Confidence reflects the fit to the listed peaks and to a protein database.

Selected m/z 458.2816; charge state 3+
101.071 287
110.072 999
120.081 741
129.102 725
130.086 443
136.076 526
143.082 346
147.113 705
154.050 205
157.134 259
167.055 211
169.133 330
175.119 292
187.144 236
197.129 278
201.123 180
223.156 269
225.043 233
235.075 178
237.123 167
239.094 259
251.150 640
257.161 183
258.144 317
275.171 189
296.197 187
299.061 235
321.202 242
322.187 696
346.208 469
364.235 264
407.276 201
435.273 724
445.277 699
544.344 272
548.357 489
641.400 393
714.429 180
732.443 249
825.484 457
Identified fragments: y1 +K 147.113; y2 +Q 275.171; y3 +A 346.208; y4 +V 445.277; y5 +V 544.344; y6 +P 641.400; y6++ 321.202; y8 +PS 825.484; b4 435.273; b5 +L 548.357; b7 +PS 732.443; y1-H2O 129.102; y1-NH3 130.086; y2-H2O 257.161; y2-NH3 258.144; b7-H2O 714.429; a2 157.134; a4 407.276; PV-CO internal 169.133; PV internal 197.129; IH-CO internal 223.156; IH internal 251.150; PVV internal 296.197; AIH internal 322.187; IHL internal 364.235; imm(Q) 101.071; imm(H) 110.072
Candidate peptides: {"IAIHLPSPVVAQK": "98%"}
Modified residues: none
Elemental formula: C64H109N17O16
Theoretical neutral mass: 1371.8238 Da
Matched intensity: 75%
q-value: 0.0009
Protein's organism: Drosophila melanogaster
Neutral mass: 1371.823 Da
Peptide ends: one end was not made by the enzyme
Order not fixed by the main ion series: I1-H4, P6-S7

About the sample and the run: Organism: Drosophila melanogaster. Digestion: trypsin. The instrument in this experiment was Q Exactive; ions were fragmented by HCD.